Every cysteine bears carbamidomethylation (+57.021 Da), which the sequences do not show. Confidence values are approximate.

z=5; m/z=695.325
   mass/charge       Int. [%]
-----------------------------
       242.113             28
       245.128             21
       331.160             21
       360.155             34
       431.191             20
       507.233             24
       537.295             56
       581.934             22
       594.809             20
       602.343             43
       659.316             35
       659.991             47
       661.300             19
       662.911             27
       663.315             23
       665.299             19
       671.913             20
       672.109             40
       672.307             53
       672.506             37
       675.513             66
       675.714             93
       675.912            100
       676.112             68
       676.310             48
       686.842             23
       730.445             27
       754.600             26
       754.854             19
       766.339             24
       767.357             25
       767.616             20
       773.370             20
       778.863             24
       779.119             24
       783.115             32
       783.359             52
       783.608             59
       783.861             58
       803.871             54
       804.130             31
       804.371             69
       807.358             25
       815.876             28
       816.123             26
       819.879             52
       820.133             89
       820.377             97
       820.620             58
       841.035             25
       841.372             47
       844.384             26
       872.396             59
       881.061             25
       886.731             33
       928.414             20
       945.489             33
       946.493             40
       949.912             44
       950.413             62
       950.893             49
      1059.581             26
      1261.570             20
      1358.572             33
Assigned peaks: 537.30 -> y9²⁺; 581.93 -> y15³⁺; 594.81 -> y10²⁺; 602.34 -> y4; 675.51 -> y31⁵⁺; 675.71 -> y31⁵⁺+i; 675.91 -> y31⁵⁺+2i; 676.11 -> y31⁵⁺+3i; 730.45 -> y5; 766.34 -> y13-H2O²⁺; 803.87 -> y14²⁺; 804.37 -> y14²⁺+i; 807.36 -> y22³⁺; 841.04 -> y23³⁺; 841.37 -> y23³⁺+i; 872.40 -> y15²⁺; 886.73 -> y24³⁺
Match: VPFDAATLHTSTAM(ox)AAQHGMDDDGTGQKQIWR, strong
PTMs: oxidation on M14
Matched intensity: 33%
Cleavages seen: 10 of 31
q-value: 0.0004
From protein: Gelsolin (GSN, P06396)
Protein positions: 420-451
Measured neutral mass: 3471.589 Da
Stretches of unproven order: P2-L8, S11-Q17, G19-D22, G24-Q27, Q29-R32

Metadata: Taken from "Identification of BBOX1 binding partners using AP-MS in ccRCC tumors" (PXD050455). Origin (species): Homo sapiens. Sample details: material: cell-derived xenograft tumor; extract: HA-agarose immunoprecipitate, tryptic digest. Digested with trypsin. Run on Q Exactive HF, fragmented with HCD.